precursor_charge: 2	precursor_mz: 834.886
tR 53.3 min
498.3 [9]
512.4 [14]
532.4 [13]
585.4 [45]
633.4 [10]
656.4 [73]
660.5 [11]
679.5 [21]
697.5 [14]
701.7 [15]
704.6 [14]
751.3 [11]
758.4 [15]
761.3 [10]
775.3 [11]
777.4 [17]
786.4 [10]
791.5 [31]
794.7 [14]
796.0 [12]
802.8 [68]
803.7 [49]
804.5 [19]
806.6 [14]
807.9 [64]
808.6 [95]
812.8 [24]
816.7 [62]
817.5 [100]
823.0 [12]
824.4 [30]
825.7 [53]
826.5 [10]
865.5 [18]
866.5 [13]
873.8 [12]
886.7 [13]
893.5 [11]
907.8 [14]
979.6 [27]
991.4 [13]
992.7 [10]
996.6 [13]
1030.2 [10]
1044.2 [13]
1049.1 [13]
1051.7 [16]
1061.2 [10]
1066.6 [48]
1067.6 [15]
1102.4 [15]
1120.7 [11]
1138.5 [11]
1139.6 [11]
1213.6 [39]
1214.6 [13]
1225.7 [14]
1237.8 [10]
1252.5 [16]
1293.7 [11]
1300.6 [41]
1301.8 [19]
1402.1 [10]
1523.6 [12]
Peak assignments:
- y5, 532.4
- b6-H2O, 585.4
- y6, 679.5
- y14++, 806.6
- prec-H2O++, 825.7
- y7, 865.5
- y8, 979.6
- y9, 1066.6
- y9 M+1, 1067.6
- y10, 1213.6
- y10 M+1, 1214.6
- b11, 1252.5
- y11, 1300.6
- y11 M+1, 1301.8
Peptide call: GPLTSFSNWM[+15.9949]DGNVK (99%)
Modifications: oxidation on M10
Share of listed intensity explained: 26%
Cleavages seen: 9 of 14
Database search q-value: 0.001
Precursor neutral mass: 1667.757 Da

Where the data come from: Sample details: run type: fraction series; organism: Methanosaeta and Candidatus Velamenicoccus archaeovorus (enrichment culture); material: cells; medium: methanogenic medium with limonene as carbon source; fraction: gel slice 01. Digestion enzyme: trypsin. Mass spectrometer LTQ Orbitrap Velos, fragmentation CID. Fragment tolerance: 0.5 m/z.